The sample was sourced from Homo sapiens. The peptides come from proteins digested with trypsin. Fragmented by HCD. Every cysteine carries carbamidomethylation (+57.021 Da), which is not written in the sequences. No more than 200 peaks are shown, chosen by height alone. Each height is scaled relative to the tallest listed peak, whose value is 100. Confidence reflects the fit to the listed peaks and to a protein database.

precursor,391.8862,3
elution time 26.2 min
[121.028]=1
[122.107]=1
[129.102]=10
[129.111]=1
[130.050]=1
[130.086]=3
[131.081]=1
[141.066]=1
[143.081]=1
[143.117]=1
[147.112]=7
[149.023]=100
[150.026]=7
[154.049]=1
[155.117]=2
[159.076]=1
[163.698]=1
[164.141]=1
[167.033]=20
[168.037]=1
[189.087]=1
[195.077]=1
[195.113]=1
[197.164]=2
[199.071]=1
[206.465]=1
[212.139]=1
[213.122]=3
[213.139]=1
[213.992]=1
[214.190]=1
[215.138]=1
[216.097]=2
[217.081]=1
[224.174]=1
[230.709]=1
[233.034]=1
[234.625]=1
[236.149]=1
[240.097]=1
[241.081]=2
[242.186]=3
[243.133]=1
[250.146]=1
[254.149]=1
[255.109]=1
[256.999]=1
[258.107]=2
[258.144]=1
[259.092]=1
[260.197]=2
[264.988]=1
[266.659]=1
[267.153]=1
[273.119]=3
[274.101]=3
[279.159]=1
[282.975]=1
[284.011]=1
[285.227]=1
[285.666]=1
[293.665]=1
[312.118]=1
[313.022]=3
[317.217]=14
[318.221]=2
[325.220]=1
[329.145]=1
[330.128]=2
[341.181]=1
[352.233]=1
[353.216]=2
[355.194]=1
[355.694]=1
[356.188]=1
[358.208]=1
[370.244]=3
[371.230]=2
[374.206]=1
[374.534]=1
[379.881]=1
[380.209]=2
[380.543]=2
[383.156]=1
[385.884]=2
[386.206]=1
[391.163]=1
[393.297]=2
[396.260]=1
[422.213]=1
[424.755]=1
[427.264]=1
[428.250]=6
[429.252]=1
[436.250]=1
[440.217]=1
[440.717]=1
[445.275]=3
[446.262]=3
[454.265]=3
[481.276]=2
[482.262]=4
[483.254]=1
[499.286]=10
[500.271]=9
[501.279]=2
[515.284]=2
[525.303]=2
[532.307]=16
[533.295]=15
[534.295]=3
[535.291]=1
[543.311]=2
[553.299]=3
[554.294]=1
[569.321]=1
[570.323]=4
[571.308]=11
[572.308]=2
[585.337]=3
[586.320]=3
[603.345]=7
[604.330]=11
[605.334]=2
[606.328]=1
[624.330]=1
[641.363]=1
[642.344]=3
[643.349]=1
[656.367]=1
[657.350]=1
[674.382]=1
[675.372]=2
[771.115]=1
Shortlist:
  KIQ[+0.9840]EAASQGLK, favoured
  KIQEAASQ[+0.9840]GLK, outside chance
Taxon: Homo sapiens; Measured neutral mass: 1172.637 Da
Fragment assignments for the first candidate: 532.307: y5; 317.217: y3; 571.308: b5; 129.102: y1-H2O; 500.271: b4; 147.112: y1; 603.345: y6; 428.250: y4-NH3; 482.262: b4-H2O; 130.086: y1-NH3; 642.344: b6; 586.320: y6-NH3; 553.299: b5-H2O; 585.337: y6-H2O; 445.275: y4; 242.186: b2; 273.119: int. SQG; 572.308: b5+i; 371.230: b3; 543.311: a5; 353.216: b3-H2O; 260.197: y2; 501.279: b4+i; 515.284: y5-NH3; 330.128: int. Q[+0.9840]EA; 385.884: p-H2O(3+); 318.221: y3+i; 258.144: y5-NH3(2+); 427.264: y4-H2O; 224.174: b2-H2O; 624.330: b6-H2O; 674.382: y7; 643.349: b6+i; 214.190: a2; 293.665: y6-NH3(2+); 266.659: y5(2+); 429.252: y4-NH3+i; 312.118: int. Q[+0.9840]EA-H2O; 656.367: y7-H2O; 657.350: y7-NH3; 386.206: p-NH3(3+); 356.188: b7-H2O(2+); 255.109: int. SQG-H2O